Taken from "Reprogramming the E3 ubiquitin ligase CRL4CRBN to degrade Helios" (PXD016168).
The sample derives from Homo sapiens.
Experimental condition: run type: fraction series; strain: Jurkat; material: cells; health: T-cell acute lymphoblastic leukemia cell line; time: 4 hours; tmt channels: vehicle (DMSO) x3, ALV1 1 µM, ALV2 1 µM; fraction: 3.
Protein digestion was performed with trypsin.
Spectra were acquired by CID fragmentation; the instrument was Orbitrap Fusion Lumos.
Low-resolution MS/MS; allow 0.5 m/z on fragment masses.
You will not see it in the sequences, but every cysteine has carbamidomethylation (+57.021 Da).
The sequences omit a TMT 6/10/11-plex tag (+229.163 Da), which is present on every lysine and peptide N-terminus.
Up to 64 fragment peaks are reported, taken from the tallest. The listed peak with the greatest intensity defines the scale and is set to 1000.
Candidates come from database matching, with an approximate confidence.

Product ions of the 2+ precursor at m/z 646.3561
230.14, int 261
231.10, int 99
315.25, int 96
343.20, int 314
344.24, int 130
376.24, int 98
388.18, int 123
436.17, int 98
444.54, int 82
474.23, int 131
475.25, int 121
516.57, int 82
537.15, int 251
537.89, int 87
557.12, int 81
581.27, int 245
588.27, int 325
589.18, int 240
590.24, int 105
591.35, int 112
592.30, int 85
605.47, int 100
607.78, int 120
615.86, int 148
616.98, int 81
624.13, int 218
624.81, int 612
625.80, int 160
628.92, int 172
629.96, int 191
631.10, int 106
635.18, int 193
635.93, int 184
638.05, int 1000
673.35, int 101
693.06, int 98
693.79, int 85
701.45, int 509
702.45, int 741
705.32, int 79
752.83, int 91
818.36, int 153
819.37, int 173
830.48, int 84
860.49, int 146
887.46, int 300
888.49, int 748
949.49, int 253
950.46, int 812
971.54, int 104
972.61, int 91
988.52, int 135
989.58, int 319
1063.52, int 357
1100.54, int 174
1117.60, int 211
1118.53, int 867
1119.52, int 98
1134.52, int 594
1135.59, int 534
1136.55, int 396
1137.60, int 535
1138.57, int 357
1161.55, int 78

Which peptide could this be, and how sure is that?
LMNLWTER [99%]

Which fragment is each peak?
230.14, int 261 ?
231.10, int 99 ?
315.25, int 96 a1
343.20, int 314 b1
344.24, int 130 ?
376.24, int 98 ?
388.18, int 123 y3-17
436.17, int 98 ?
444.54, int 82 ?
474.23, int 131 b2
475.25, int 121 ?
516.57, int 82 ?
537.15, int 251 ?
537.89, int 87 ?
557.12, int 81 ?
581.27, int 245 ?
588.27, int 325 b3
589.18, int 240 ?
590.24, int 105 ?
591.35, int 112 y4
592.30, int 85 ?
605.47, int 100 ?
607.78, int 120 ?
615.86, int 148 ?
616.98, int 81 ?
624.13, int 218 ?
624.81, int 612 ?
625.80, int 160 ?
628.92, int 172 ?
629.96, int 191 ?
631.10, int 106 ?
635.18, int 193 ?
635.93, int 184 ?
638.05, int 1000 ?
673.35, int 101 ?
693.06, int 98 ?
693.79, int 85 ?
701.45, int 509 b4
702.45, int 741 ?
705.32, int 79 ?
752.83, int 91 ?
818.36, int 153 y6
819.37, int 173 ?
830.48, int 84 ?
860.49, int 146 ?
887.46, int 300 b5
888.49, int 748 ?
949.49, int 253 y7
950.46, int 812 ?
971.54, int 104 b6-17
972.61, int 91 ?
988.52, int 135 b6
989.58, int 319 ?
1063.52, int 357 ?
1100.54, int 174 b7-17
1117.60, int 211 b7
1118.53, int 867 ?
1119.52, int 98 ?
1134.52, int 594 ?
1135.59, int 534 ?
1136.55, int 396 ?
1137.60, int 535 ?
1138.57, int 357 ?
1161.55, int 78 ?